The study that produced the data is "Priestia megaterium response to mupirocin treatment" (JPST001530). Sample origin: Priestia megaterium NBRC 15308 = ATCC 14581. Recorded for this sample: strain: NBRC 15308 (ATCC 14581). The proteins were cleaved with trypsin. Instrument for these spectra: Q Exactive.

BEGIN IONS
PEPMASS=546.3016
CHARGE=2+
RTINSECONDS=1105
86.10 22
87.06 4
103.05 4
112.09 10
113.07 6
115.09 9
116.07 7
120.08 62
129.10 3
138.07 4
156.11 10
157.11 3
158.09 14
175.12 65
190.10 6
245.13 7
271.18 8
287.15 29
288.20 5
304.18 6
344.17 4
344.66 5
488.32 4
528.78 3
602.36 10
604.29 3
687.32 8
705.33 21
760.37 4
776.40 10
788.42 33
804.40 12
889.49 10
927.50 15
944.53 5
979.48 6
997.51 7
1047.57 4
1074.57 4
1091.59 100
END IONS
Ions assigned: 175.12: y1 +R, 288.20: y2 +I, 488.32: y4 +TV, 602.36: y5 +N, 788.42: y7 +GE, 944.53: y8 +R, 304.18: b2 +FR, 604.29: b5 +GEN, 705.33: b6 +T, 804.40: b7 +V, 157.11: y1-H2O, 158.09: y1-NH3, 271.18: y2-NH3, 927.50: y8-NH3, 287.15: b2-NH3, 344.17: b3-NH3, 687.32: b6-H2O, 344.66: b6-NH3^2, 776.40: a7, 1091.59: parent, 86.10: imm(L/I), 87.06: imm(N), 112.09: imm(R-NH3), 120.08: imm(F)
Candidate: FRGENTVIR 0.99
Mods: none | Chemical formula: C47H78N16O14 | Calculated mass: 1090.5883 Da | Bonds covered: 7 of 8 | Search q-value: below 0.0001 | Protein match: DNA-directed RNA polymerase subunit beta (rpoB, A0A0B6AKT8) | Precursor neutral mass: 1090.589 Da | Stretches of unproven order: G3-E4